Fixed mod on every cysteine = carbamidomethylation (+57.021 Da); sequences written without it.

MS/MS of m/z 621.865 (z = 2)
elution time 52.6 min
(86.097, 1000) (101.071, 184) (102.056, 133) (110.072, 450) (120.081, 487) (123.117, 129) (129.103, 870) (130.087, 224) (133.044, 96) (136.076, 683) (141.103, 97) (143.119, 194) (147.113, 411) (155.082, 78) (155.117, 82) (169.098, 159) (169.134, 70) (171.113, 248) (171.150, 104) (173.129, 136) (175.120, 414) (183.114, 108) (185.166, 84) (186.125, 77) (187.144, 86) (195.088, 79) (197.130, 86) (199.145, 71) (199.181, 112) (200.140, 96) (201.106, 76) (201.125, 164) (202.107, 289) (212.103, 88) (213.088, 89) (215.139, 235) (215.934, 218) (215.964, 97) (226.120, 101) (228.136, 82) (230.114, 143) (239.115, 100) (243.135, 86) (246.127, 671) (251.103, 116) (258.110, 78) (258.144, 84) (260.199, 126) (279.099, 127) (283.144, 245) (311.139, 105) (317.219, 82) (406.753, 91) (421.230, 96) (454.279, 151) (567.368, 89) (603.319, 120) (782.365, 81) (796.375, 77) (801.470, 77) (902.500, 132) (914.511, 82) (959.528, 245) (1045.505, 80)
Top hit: LGLGTAYIHGIK (confidence 0.99)
Mods: none | Elemental formula: C58H95N15O15 | Calculated monoisotopic mass: 1241.7132 Da | Bond coverage: 9 of 11 | From protein: Dolichol-phosphate mannosyltransferase subunit 1 (Dpm1, O70152) | Protein positions: 96-107 | Organism: Mus musculus | Precursor neutral mass: 1241.715 Da | Stretches of unproven order: L1-G2, A6-Y7
Assigned peaks: 86.097 (immonium L/I), 110.072 (immonium H), 129.103 (y1-H2O), 130.087 (y1-NH3), 136.076 (immonium Y), 143.119 (a2), 147.113 (y1), 171.113 (b2), 212.103 (internal GTA-H2O), 228.136 (internal GLG), 230.114 (internal GTA), 260.199 (y2), 317.219 (y3), 454.279 (y4), 567.368 (y5), 801.470 (y7), 902.500 (y8), 959.528 (y9)

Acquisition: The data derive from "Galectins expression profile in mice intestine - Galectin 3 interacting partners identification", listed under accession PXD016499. Taxon: Mus musculus. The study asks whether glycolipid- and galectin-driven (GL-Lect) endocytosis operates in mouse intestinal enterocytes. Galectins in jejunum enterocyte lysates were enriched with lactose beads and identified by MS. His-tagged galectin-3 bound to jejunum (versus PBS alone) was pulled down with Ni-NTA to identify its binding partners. Sample details: strain: C57BL/6; material: jejunum enterocytes. Peptides were generated by digestion with trypsin. How were the ions fragmented? By HCD.